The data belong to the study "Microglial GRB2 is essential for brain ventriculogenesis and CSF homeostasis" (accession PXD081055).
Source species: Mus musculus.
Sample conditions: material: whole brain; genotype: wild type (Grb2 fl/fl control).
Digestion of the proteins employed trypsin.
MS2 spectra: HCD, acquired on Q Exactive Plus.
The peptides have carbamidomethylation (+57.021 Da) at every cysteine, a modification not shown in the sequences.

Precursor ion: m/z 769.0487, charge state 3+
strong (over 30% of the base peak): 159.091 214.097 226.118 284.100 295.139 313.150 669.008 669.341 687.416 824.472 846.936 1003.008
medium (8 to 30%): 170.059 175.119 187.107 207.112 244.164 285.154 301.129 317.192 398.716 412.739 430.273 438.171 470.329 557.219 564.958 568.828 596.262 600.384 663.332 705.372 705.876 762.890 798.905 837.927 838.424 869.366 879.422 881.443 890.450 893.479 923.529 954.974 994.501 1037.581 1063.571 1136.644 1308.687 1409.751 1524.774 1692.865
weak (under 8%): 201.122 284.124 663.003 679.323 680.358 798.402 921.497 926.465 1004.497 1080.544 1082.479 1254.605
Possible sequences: {"WNPGASPADTGDVNVHSGIIAAR": "99%"}
Molecular formula: C99H153N31O33 | Precursor error: -0.2 ppm | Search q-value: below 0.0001 | From protein: Glycogen debranching enzyme (Agl, F8VPN4) | Measured neutral mass: 2304.124 Da | Stretches of unproven order: W1-N2, P3-A5, G11-D12, G18-I19
Peaks accounted for:
159.091	immonium W
175.119	y1+
226.118	int(PGA)
284.100	b2-NH3+
284.124	int(PAD)
301.129	b2+
313.150	int(PGAS)
317.192	y3+
412.739	y8++
430.273	y4+
438.171	b4-NH3+
557.219	int(PADTGD)
568.828	y11++
600.384	y6+
669.008	y21+++
669.341	y21+++ M+1
687.416	y7+
705.372	y14++
705.876	y14++ M+1
762.890	y15++
798.402	y16++
824.472	y8+
837.927	y17-H2O++
838.424	y17-NH3++
846.936	y17++
881.443	y18-H2O++
890.450	y18++
923.529	y9+
994.501	y21-NH3++
1003.008	y21++
1037.581	y10+
1136.644	y11+
1308.687	y13+
1409.751	y14+
1524.774	y15+
1692.865	y17+